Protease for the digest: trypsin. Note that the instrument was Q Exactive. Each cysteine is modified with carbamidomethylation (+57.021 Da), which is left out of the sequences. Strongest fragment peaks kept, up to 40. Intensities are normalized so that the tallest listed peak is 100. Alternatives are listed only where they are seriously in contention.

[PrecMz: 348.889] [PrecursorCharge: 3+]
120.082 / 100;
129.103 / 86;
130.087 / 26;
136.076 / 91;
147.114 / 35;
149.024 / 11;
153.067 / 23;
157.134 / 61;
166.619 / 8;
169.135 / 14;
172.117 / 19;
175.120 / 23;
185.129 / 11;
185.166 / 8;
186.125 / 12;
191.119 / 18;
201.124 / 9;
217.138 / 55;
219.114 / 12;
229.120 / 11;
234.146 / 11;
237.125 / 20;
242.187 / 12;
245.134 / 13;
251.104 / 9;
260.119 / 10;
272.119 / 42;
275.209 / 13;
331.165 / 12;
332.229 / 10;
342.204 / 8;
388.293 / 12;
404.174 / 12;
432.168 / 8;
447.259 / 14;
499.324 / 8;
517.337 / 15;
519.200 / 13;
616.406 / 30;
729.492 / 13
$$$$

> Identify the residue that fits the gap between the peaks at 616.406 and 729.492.
The observed gap, 113.086, agrees with the residue mass of leucine or isoleucine (L/I), 113.084.

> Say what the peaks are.
147.114: y1 +K, 275.209: y2 +K, 388.293: y3 +L, 517.337: y4 +E, 616.406: y5 +V, 729.492: y6 +L, 185.129: b2 +AI, 129.103: y1-H2O, 130.087: y1-NH3, 499.324: y4-H2O, 157.134: a2, 342.204: int. LVE

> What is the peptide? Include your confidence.
AIMLVELKK
How sure: very strong, 99%
Could also be: none found

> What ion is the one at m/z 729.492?
m/z 729.492 is identified as y6, representing the last 6 residues (LVELKK), charge 1+.

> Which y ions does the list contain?
y1, y2, y3, y4, y5 and y6.

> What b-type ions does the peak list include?
b2.

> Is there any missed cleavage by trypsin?
Number missed: 1, directly after K8.